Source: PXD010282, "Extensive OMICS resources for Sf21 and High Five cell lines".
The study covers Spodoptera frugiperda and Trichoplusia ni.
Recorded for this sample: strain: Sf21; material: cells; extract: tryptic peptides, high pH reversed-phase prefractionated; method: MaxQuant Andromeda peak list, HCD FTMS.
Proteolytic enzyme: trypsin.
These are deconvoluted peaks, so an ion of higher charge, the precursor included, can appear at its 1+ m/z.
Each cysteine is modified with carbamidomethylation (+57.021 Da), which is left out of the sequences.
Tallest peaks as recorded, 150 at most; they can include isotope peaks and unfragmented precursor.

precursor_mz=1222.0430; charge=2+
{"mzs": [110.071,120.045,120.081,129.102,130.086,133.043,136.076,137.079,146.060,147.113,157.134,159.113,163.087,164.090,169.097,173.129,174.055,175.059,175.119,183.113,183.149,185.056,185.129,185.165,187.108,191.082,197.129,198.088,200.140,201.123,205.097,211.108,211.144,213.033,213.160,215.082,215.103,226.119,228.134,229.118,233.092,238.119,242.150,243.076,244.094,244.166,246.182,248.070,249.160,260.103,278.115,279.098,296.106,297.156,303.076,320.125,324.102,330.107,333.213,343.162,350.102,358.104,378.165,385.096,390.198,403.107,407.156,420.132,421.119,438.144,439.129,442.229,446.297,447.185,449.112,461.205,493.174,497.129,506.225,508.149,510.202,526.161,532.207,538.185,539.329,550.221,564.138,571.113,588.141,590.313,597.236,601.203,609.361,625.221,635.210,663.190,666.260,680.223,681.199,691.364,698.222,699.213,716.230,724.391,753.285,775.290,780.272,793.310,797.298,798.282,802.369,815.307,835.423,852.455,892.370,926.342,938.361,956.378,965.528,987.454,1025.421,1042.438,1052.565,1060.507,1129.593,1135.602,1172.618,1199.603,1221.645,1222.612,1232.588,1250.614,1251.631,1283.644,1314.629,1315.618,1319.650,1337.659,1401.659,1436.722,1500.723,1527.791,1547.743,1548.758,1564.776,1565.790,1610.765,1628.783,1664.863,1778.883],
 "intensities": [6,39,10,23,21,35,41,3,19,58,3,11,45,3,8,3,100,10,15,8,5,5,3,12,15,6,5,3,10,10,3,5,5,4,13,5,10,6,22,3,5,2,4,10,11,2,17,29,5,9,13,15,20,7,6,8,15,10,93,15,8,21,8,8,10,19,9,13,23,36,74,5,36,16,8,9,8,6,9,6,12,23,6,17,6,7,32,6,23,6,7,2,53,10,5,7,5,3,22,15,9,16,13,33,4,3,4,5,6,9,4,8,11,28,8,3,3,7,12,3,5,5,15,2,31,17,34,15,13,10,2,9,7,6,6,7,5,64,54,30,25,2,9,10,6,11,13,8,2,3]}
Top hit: W(+3.99)SCYDVQVSDM(+15.99)SLQDYISVK [good, 90%]
PTMs: oxidation to kynurenine on W1 and oxidation on M11
Theoretical neutral mass: 2442.0719 Da
Precursor mass error: -0.2 ppm
Bonds covered: 18 of 19
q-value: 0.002
Residues whose order the peaks leave open: W1-S2
Identified fragments:
y1-H2O	129.10
y1-NH3	130.09
immonium C(cam)	133.04
immonium Y	136.08
immonium Y isotope	137.08
y1	147.11
a1	163.09
a1 isotope	164.09
y2	246.18
b2-H2O	260.10
b2	278.12
y3	333.21
int(DVQ)	343.16
int(SDM(+15.99))	350.10
int(YDV)	378.17
int(QDY)	407.16
b3-H2O	420.13
b3	438.14
int(CYD)	439.13
int(DVQV)	442.23
y4	446.30
int(YDVQ)	506.23
int(SCYD)	526.16
b4	601.20
y5	609.36
b5-H2O	698.22
b5	716.23
y6	724.39
b6-H2O	797.30
b6	815.31
y7-NH3	835.42
y7	852.46
b7-NH3	926.34
y8	965.53
b8	1042.44
y9	1052.57
y10-CH4SO	1135.60
y10	1199.60
y11	1314.63
y12-CH4SO	1337.66
y12	1401.66
y13-CH4SO	1436.72
y13	1500.72
y14-H2O	1610.77
y14	1628.78
y16-CH4SO	1778.88